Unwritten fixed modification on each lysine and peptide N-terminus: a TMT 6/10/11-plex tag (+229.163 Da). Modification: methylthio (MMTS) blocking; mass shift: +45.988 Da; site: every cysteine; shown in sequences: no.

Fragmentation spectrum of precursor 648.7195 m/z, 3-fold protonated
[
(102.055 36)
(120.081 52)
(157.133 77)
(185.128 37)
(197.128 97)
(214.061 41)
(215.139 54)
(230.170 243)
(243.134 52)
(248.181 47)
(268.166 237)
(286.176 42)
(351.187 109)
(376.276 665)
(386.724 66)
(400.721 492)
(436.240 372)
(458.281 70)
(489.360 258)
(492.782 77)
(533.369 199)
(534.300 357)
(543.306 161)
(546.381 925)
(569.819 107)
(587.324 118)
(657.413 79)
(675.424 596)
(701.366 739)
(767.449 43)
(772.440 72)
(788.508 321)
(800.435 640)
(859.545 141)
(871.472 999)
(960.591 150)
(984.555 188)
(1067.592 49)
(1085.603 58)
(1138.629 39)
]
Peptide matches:
  EVENVAITALEGLK, 99%
Error: +1.1 ppm
Share of listed intensity explained: 77%
Cleavages seen: 12 of 13
From protein: Creatine kinase S-type, mitochondrial (Ckmt2, Q6P8J7)
Taxon: Mus musculus
Precursor neutral mass: 1943.137 Da
Order not shown by the fragments: E1-V2
Matched peaks:
[
(102.055 36) imm E
(120.081 52) ?
(157.133 77) internal AI-CO
(185.128 37) internal AI
(197.128 97) internal IT-H2O
(214.061 41) ?
(215.139 54) internal IT
(230.170 243) tag ion
(243.134 52) internal LE
(248.181 47) ?
(268.166 237) internal AIT-H2O
(286.176 42) internal AIT
(351.187 109) ?
(376.276 665) y1
(386.724 66) ?
(400.721 492) ?
(436.240 372) ?
(458.281 70) b2
(489.360 258) y2
(492.782 77) ?
(533.369 199) ?
(534.300 357) ?
(543.306 161) ?
(546.381 925) y3
(569.819 107) ?
(587.324 118) b3
(657.413 79) y4-H2O
(675.424 596) y4
(701.366 739) b4
(767.449 43) ?
(772.440 72) a5
(788.508 321) y5
(800.435 640) b5
(859.545 141) y6
(871.472 999) b6
(960.591 150) y7
(984.555 188) b7
(1067.592 49) b8-H2O
(1085.603 58) b8
(1138.629 39) b9-H2O
]

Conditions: Taxonomy: Mus musculus. Sample details: strain: C57BL/6J; material: quadriceps muscle; extract: TiO2 phosphopeptide enrichment (acetyl-lysine flow-through); sex: male; mixed groups: young, aged, aged + Corylin, pooled reference. The peptides result from digestion with trypsin. Source instrument: Orbitrap Fusion Lumos.